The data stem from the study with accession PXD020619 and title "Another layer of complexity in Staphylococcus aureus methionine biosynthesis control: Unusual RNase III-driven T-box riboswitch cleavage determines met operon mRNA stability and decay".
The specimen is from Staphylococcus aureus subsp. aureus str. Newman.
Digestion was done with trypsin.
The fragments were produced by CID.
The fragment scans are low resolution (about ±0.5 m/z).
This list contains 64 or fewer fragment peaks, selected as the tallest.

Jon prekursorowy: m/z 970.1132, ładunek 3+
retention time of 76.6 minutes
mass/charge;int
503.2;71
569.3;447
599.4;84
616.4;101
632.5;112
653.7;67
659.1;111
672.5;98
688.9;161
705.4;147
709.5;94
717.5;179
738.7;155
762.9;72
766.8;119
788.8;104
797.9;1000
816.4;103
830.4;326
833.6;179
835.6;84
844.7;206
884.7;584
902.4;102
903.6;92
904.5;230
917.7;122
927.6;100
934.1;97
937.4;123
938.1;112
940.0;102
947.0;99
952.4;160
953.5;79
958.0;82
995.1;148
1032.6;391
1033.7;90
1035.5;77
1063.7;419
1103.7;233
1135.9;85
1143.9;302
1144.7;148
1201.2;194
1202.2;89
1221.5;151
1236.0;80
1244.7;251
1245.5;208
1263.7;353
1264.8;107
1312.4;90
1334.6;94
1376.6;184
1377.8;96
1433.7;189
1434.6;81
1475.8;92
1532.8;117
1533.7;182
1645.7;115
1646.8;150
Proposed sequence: AGEYSDC[Carbamidomethyl]HDADLVVIC[Carbamidomethyl]AGAAQK[Label:13C(6)15N(2)]PGETR[Label:13C(6)15N(4)]
Assignment confidence: very strong
Calculated monoisotopic mass: 2907.3246 Da
Share of listed intensity explained: 66%
Bonds covered: 20 of 26
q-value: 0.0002
Protein match: L-lactate dehydrogenase 1 (ldh1, A6QDL6)
Location: 66-92
Order not fixed by the main ion series: A1-G2, A10-D11, G18-A19, P23-E25, T26-R27
Annotation: 569.3 y5+, 632.5 y12++, 688.9 y13++, 705.4 y6+, 717.5 b13++, 738.7 y14++, 762.9 y21+++, 766.8 b14++, 816.4 y7-NH3+, 830.4 y23+++, 833.6 y7+, 844.7 y16++, 884.7 y24+++, 902.4 b8-H2O+ or y17++, 903.6 b16++, 904.5 y8+, 927.6 y25+++, 995.1 y19++, 1032.6 y10+, 1033.7 y10+ isotope, 1035.5 b9+, 1063.7 y20++, 1103.7 y11+, 1143.9 y21++, 1201.2 y22++, 1221.5 b11+, 1244.7 y23++, 1263.7 y12+, 1264.8 y12+ isotope, 1312.4 b25++, 1334.6 b12+, 1376.6 y13+, 1377.8 y13+ isotope, 1433.7 b13+, 1434.6 b13+ isotope, 1475.8 y14+, 1532.8 b14+, 1645.7 b15+